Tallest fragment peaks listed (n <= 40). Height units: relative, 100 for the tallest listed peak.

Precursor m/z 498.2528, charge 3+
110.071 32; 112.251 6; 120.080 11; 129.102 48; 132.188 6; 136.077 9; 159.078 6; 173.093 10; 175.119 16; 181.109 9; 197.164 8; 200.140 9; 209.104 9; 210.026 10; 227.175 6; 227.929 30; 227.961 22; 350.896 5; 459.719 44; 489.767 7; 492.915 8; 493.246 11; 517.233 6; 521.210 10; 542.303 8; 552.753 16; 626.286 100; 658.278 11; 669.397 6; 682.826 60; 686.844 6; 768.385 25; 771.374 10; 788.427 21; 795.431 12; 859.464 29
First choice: KLFADAEEEQ[+0.9840]RR
Probability: 0.90
Alternatives: n/a
PTMs: deamidation on Q10 | Calculated mass: 1491.7318 Da | Intensity explained: 39% | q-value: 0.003 | Residues whose order the peaks leave open: A6-R11
Fragment assignments:
626.286: y10^2
682.826: y11^2
459.719: y7^2
552.753: y9^2
175.119: y1
120.080: immonium F
517.233: y8^2

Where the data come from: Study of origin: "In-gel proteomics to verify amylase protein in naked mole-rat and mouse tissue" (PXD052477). The study's record names Mus musculus and Heterocephalus glaber. Sample conditions: extract: in-gel tryptic digest. Digestion protease: trypsin. Instrument = Orbitrap Exploris 480; fragmentation = HCD.